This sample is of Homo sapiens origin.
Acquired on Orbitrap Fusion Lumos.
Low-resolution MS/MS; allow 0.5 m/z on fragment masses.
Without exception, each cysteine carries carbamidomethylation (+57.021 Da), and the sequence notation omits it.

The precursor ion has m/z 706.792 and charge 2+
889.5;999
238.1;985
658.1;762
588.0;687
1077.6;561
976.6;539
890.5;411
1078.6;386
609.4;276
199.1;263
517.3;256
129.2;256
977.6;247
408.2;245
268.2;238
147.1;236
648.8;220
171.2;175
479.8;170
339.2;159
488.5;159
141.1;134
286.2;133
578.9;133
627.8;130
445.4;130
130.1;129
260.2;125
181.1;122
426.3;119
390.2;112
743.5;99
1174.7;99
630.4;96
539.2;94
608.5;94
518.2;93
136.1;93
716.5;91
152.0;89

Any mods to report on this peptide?
Yes, it carries phosphorylation on S1.

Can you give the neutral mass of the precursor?
The value is 1411.569 Da, the product of (m/z − 1.00728) and 2.

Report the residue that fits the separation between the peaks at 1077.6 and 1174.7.
gap=97.1; residue=proline (P); residue mass=97.1

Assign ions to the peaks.
147.1 = y1 +K, 260.2 = y2 +I, 517.3 = y4 +QE, 889.5 = y7 +PCD, 445.4 = y7++, 976.6 = y8 +S, 1077.6 = y9 +T, 1174.7 = y10 +P, 588.0 = y10++, 129.2 = y1-H2O, 141.1 = b2-H3PO4, 238.1 = b3-H3PO4, 339.2 = b4-H3PO4, 426.3 = b5-H3PO4, 658.1 = prec-H3PO4++, 518.2 = y4 isotope, 890.5 = y7 isotope, 977.6 = y8 isotope, 1078.6 = y9 isotope

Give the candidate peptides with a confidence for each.
#1 S(ph)APTSPCDQEIK [high, 98%]

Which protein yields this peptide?
Protein kinase C epsilon type (PRKCE, Q02156), residues 346 to 357.

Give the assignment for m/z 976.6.
At m/z 976.6 the ion is y8, which denotes the last 8 residues (SPCDQEIK), charge 1+.

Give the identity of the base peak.
At m/z 889.5 the ion is y7, which denotes the last 7 residues (PCDQEIK), charge 1+.

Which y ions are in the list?
y1, y2, y4, y7, y8, y9 and y10.